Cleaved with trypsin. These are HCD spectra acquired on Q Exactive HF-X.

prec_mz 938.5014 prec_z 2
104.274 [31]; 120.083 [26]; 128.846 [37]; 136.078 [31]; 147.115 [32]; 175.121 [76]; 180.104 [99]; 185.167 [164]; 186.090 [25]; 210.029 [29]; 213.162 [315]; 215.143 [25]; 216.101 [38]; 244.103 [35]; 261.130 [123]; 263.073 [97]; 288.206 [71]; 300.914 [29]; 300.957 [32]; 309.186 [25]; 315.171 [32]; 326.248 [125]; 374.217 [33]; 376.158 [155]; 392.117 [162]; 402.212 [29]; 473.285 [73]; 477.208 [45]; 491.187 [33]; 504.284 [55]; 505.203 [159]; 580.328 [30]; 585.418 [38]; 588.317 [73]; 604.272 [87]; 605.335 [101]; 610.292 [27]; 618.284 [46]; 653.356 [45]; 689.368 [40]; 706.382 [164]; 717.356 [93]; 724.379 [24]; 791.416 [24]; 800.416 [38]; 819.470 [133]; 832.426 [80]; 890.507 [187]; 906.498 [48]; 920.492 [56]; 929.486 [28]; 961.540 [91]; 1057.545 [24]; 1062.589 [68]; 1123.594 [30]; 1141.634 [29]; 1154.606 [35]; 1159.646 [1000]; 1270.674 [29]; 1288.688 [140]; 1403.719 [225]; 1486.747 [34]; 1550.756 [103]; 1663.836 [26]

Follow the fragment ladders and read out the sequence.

Precursor (2+) at m/z 938.5014: neutral mass 1874.988 Da.

The y ions, taken from the C-terminus, build up from water plus a proton (19.018):
y1 175.121: +156.103 = R
y2 288.206: +113.085 = L/I
y4 504.284: +216.078 = a gap, perhaps C + L/I, or D + T, or E + S
y5 605.335: +101.051 = T
y6 706.382: +101.047 = T
y7 819.470: +113.088 = L/I
y8 890.507: +71.037 = A
y9 961.540: +71.033 = A
y10 1062.589: +101.049 = T
y11 1159.646: +97.057 = P
y12 1288.688: +129.042 = E
y13 1403.719: +115.031 = D
y14 1550.756: +147.037 = M(+15.99)
y15 1663.836: +113.080 = L/I
Last y -> MH+ (whole peptide): 212.16 = a gap, perhaps L/I + V

b ladder, starting at 1.007 for a proton, read from the N-terminus:
b2 213.162: +212.155 = a gap, perhaps L/I + V
b3 326.248: +113.086 = L/I
b4 473.285: +147.037 = M(+15.99)
b5 588.317: +115.032 = D
b6 717.356: +129.039 = E
b(n) 1057.545: +340.189 = a stretch that the mass alone does not identify

Combined: (212.155 Da)LM(ox)DEPTAALTT(216.078 Da)LR. These steps give only the mass of each gap. Leu and Ile weigh the same, so both are written L.

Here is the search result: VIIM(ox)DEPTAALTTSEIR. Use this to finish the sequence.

VI accounts for the 212.155 gap (calc. 212.152).
SE accounts for the 216.078 gap (calc. 216.075).
Whole peptide: calculated 1874.966 Da, measured 1874.988.

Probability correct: 0.99
Fragment matches: y1 175.121 | y2 288.206 | y4 504.284 | y5 605.335 | y6 706.382 | y7 819.470 | y8 890.507 | y9 961.540 | y10 1062.589 | y11 1159.646 | y11++ 580.328 | y12 1288.688 | y13 1403.719 | y14 1550.756 | y15 1663.836 | y15++ 832.426 | b2 213.162 | b3 326.248 | b4 473.285 | b5 588.317 | b6 717.356 | b10 1057.545 | y11-H2O 1141.634 | y12-H2O 1270.674 | y14-CH4SO 1486.747 | b6-CH4SO 653.356 | a2 185.167 | prec-CH4SO++ 906.498 | prec-H2O++ 929.486 | int. LT 215.143 | int. IM(ox) 261.130 | int. M(ox)D 263.073 | int. IIM(ox) 374.217 | int. IM(ox)D 376.158 | int. M(ox)DE 392.117 | int. IM(ox)DE 505.203